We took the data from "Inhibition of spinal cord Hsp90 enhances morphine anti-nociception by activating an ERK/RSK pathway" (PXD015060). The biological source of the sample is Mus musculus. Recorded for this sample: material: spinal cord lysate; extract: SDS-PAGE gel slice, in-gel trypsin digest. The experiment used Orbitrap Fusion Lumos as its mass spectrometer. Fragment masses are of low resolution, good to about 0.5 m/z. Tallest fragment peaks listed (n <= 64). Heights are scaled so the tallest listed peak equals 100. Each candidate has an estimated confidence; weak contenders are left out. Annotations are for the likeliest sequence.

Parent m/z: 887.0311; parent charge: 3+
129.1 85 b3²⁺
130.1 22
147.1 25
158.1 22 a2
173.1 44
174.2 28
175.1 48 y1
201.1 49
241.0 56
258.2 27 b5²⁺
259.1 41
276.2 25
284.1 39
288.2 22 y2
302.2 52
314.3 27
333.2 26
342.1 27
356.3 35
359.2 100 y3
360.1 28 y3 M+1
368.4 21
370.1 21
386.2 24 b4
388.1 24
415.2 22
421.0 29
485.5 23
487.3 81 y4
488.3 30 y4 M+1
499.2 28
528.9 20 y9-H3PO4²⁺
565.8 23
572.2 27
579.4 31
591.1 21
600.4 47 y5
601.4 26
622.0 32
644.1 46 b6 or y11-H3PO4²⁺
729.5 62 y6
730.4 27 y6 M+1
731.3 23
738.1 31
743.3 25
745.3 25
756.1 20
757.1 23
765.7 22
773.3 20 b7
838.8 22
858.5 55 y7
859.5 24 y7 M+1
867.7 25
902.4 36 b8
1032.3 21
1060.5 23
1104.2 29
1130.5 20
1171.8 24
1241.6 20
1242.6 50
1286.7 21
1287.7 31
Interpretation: KGAEEEEEEEDDDS[+79.9663]EEEIKAIR 0.99
Formula: C103H164N27O53P; Explained intensity: 39%; Cleavages seen: 12 of 21; Observed mass: 2658.071 Da; Order taken from the database: K1-A3, E9-E15